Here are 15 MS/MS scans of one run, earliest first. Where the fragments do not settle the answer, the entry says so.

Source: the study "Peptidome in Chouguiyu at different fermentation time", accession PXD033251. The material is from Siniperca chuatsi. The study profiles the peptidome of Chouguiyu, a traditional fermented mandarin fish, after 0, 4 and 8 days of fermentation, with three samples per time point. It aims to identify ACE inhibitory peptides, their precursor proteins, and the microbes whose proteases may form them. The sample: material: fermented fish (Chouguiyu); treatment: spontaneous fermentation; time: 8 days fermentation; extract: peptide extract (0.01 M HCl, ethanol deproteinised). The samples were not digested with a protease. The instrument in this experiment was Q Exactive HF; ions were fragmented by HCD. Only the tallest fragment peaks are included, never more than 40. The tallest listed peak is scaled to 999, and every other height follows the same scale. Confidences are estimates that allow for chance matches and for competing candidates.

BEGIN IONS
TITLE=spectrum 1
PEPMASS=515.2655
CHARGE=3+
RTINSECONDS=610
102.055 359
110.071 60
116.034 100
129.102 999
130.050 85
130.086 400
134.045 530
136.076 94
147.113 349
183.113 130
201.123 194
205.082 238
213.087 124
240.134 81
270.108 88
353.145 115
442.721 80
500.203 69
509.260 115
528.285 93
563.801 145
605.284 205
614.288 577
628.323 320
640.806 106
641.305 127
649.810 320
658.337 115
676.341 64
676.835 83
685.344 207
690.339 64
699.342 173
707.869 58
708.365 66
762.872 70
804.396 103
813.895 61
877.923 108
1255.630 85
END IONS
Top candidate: EVDAEQRRGADAVK
How sure: very likely
Next best: none
Calculated mass: 1542.7750 Da
Bond coverage: 5 of 13
Precursor neutral mass: 1542.775 Da
Residues whose order the peaks leave open: D3-D11
Matched peaks: y1 at 147.113, y12++ at 658.337, y13++ at 707.869, b11++ at 614.288, b12++ at 649.810, b13++ at 699.342, y1-H2O at 129.102, y1-NH3 at 130.086, b11-H2O++ at 605.284, b12-H2O++ at 640.806, b13-H2O++ at 690.339, a1 at 102.055, a2 at 201.123, parent-H2O+++ at 509.260, b12-H2O++ isotope at 641.305, y13++ isotope at 708.365

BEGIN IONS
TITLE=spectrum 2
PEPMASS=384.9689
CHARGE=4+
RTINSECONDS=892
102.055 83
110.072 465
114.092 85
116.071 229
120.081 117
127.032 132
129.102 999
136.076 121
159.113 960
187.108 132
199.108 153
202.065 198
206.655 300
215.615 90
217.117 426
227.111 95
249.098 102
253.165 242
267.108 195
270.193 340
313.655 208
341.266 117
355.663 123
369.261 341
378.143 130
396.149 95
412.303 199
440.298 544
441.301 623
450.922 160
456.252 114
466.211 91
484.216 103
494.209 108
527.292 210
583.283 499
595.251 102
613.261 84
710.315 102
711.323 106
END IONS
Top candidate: LRVAELNKHQETV
How sure: toss-up
Next best: none
Precursor neutral mass: 1535.846 Da
Matched peaks: b2 at 270.193, b3 at 369.261, b4 at 440.298, b2-NH3 at 253.165, a3 at 341.266, a4 at 412.303, immonium E at 102.055, immonium H at 110.072

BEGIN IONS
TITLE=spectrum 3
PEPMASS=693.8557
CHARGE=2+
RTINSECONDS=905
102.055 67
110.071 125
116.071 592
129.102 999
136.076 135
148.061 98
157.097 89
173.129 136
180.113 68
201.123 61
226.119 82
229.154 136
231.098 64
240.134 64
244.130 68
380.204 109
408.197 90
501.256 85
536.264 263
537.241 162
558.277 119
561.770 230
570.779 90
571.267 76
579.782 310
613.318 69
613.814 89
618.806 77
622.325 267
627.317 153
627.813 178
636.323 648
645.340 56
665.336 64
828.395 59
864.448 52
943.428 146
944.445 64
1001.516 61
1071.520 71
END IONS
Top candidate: GVNHEKYDKSLP
How sure: near certain
Next best: none
Calculated mass: 1385.6939 Da
Bond coverage: 9 of 11
Precursor neutral mass: 1385.697 Da
Residues whose order the peaks leave open: G1-V2, N3-H4
Matched peaks: y1 at 116.071, y2 at 229.154, b2 at 157.097, b4 at 408.197, b5 at 537.241, b6 at 665.336, b7 at 828.395, b8 at 943.428, b9 at 1071.520, b9++ at 536.264, b10++ at 579.782, b11++ at 636.323, b10-H2O++ at 570.779, b10-NH3++ at 571.267, b11-H2O++ at 627.317, b11-NH3++ at 627.813, a2 at 129.102, a4 at 380.204, int. SL-CO at 173.129, int. SL at 201.123, int. DK at 244.130, immonium E at 102.055, immonium H at 110.071, immonium Y at 136.076

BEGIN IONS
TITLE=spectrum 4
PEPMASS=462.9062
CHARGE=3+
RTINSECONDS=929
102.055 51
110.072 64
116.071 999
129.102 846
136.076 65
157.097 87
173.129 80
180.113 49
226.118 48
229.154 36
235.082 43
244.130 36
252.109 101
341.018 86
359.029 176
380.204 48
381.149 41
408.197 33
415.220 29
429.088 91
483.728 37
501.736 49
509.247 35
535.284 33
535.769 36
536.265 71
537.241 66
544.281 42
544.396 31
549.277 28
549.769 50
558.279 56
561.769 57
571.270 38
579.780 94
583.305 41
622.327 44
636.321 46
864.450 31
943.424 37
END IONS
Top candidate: GVNHEKYDKSLP
How sure: very likely
Next best: none
Calculated mass: 1385.6939 Da
Bond coverage: 7 of 11
Precursor neutral mass: 1385.697 Da
Residues whose order the peaks leave open: G1-V2, N3-H4, K6-D8
Matched peaks: y1 at 116.071, y2 at 229.154, b2 at 157.097, b4 at 408.197, b5 at 537.241, b8 at 943.424, b9++ at 536.265, b10++ at 579.780, b11++ at 636.321, b10-NH3++ at 571.270, a2 at 129.102, a4 at 380.204, a5 at 509.247, int. DK at 244.130, int. NH at 252.109, int. NHE at 381.149, int. KYDK at 535.284, immonium E at 102.055, immonium H at 110.072, immonium Y at 136.076

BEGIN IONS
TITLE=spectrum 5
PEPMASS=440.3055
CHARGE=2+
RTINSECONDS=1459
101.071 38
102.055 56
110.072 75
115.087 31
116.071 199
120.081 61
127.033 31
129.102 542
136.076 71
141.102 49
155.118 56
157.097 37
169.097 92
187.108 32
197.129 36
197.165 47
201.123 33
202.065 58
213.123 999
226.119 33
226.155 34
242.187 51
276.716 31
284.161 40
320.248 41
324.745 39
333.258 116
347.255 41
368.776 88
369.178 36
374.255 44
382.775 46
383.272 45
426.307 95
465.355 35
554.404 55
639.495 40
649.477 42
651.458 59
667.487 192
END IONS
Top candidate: KIKIIAPP
How sure: likely
Next best: none
Precursor neutral mass: 878.596 Da
Matched peaks: y1 at 116.071, y2 at 213.123, y3 at 284.161, b2 at 242.187, b6 at 667.487, b7++ at 382.775, b4-H2O at 465.355, b6-H2O at 649.477, a6 at 639.495, int. AP-CO at 141.102, int. AP at 169.097, int. KIIA at 426.307

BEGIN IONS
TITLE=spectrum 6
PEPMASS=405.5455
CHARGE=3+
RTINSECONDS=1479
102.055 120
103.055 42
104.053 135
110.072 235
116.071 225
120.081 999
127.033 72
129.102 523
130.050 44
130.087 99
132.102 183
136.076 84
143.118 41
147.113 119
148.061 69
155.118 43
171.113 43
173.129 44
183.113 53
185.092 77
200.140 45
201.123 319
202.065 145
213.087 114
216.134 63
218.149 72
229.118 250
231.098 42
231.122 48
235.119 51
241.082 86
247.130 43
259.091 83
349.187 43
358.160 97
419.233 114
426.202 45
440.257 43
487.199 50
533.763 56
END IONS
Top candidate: LGSKHTVNMDL
How sure: very likely
Next best: none
Calculated mass: 1213.6125 Da
Bond coverage: 4 of 10
Precursor neutral mass: 1213.615 Da
Residues whose order the peaks leave open: L1-G2, S3-N8
Matched peaks: y1 at 132.102, y2 at 247.130, b2 at 171.113, b8++ at 419.233, y2-H2O at 229.118, b10-NH3++ at 533.763, a2 at 143.118, immonium M at 104.053, immonium H at 110.072

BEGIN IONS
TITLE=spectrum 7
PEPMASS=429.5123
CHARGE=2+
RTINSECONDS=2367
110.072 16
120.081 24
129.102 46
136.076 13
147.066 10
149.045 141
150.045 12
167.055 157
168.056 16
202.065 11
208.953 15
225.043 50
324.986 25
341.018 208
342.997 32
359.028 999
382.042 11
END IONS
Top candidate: unassigned
Precursor neutral mass: 857.010 Da

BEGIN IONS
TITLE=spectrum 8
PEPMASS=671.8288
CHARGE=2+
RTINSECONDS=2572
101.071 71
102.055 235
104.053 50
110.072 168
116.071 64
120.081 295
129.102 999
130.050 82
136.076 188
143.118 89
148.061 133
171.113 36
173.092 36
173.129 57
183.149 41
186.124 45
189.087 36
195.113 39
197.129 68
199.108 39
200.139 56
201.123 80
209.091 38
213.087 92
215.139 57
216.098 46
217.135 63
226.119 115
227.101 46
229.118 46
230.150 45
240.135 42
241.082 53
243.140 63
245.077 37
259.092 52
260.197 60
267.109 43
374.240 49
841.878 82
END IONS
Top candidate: unidentified
Precursor neutral mass: 1341.643 Da

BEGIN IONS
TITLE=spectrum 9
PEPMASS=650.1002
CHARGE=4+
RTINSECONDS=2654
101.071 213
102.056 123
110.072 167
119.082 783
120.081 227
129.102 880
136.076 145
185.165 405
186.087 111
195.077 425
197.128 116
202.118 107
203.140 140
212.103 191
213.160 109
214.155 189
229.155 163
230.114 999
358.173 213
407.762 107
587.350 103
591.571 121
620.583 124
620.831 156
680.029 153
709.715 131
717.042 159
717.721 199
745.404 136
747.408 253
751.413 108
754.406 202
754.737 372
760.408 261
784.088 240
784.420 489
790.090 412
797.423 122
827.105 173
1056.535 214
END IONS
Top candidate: TQQIEEFKRHVEEEVKAKNALA
How sure: very likely
Next best: none
Calculated mass: 2596.3609 Da
Bond coverage: 6 of 21
Precursor neutral mass: 2596.372 Da
Residues whose order the peaks leave open: T1-Q2, E5-E14, V15-K16, A17-A20, L21-A22
Matched peaks: y2 at 203.140, y6 at 587.350, y8++ at 407.762, y18+++ at 709.715, y19+++ at 747.408, y20+++ at 790.090, b2 at 230.114, b3 at 358.173, b2-H2O at 212.103, a2 at 202.118, immonium Q at 101.071, immonium E at 102.056, immonium H at 110.072, immonium F at 120.081

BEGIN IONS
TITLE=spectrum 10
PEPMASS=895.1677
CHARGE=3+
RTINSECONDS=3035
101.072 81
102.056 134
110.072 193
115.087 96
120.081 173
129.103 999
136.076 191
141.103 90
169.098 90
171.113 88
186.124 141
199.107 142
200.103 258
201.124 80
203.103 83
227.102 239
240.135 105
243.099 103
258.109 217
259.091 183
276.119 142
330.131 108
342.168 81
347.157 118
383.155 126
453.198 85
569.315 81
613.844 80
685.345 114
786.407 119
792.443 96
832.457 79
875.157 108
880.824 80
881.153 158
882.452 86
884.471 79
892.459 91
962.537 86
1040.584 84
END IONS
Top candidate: none found
Precursor neutral mass: 2682.481 Da

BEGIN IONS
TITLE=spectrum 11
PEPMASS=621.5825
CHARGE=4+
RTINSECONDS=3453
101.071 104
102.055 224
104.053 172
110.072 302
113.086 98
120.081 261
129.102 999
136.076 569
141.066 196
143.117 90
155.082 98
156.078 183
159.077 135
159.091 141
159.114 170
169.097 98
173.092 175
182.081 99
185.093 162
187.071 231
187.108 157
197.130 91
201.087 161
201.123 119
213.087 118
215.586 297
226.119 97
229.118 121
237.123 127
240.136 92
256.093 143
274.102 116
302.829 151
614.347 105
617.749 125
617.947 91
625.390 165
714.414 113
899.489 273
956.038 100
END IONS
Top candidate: no reliable match
Precursor neutral mass: 2482.301 Da

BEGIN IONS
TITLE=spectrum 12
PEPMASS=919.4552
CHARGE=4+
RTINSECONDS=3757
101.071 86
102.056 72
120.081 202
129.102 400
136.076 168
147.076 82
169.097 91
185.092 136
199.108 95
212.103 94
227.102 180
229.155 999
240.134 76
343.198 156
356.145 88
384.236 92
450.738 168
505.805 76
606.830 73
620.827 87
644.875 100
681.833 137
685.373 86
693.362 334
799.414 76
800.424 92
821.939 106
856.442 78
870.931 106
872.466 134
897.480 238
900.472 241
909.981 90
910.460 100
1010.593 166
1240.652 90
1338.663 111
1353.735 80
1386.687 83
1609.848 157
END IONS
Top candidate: no reliable match
Precursor neutral mass: 3673.792 Da

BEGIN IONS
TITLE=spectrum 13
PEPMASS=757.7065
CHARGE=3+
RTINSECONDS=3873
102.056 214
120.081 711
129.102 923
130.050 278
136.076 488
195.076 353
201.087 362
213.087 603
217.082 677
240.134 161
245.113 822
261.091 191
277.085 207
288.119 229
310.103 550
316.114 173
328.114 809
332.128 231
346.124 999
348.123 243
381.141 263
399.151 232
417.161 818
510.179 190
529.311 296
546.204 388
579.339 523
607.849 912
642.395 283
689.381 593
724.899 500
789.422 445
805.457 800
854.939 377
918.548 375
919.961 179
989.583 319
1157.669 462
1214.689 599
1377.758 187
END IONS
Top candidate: no confident match
Precursor neutral mass: 2270.098 Da

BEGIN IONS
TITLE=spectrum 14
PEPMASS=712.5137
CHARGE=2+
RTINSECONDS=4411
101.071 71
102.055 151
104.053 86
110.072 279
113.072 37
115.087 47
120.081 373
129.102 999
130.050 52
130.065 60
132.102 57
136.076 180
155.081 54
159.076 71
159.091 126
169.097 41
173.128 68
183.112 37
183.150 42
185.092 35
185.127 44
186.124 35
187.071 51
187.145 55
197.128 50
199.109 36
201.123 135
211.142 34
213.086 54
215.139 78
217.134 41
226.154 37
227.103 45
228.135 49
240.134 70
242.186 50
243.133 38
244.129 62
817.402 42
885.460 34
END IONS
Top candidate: none found
Precursor neutral mass: 1423.013 Da

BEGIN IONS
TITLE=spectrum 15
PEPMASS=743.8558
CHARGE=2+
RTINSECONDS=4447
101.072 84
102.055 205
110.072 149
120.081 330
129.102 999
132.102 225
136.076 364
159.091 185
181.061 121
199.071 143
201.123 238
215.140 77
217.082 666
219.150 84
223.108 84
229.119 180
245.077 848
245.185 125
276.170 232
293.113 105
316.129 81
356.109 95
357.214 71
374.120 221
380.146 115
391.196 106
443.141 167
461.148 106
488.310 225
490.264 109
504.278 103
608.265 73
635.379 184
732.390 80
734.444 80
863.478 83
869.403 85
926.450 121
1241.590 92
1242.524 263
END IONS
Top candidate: DEESYEVFKDLL
How sure: near certain
Next best: none
Calculated mass: 1485.6875 Da
Bond coverage: 9 of 11
Precursor neutral mass: 1485.697 Da
Residues whose order the peaks leave open: D1-E2, K9-D10
Matched peaks: y1 at 132.102, y2 at 245.185, y4 at 488.310, y5 at 635.379, y6 at 734.444, y7 at 863.478, b2 at 245.077, b3 at 374.120, b4 at 461.148, b10 at 1242.524, b3-H2O at 356.109, b4-H2O at 443.141, a2 at 217.082, int. EV-CO at 201.123, int. EV at 229.119, int. FK at 276.170, int. YE at 293.113, int. KDL at 357.214, int. ESY at 380.146, int. FKD at 391.196, int. VFKD at 490.264, int. EVFK at 504.278, immonium E at 102.055, immonium F at 120.081, immonium Y at 136.076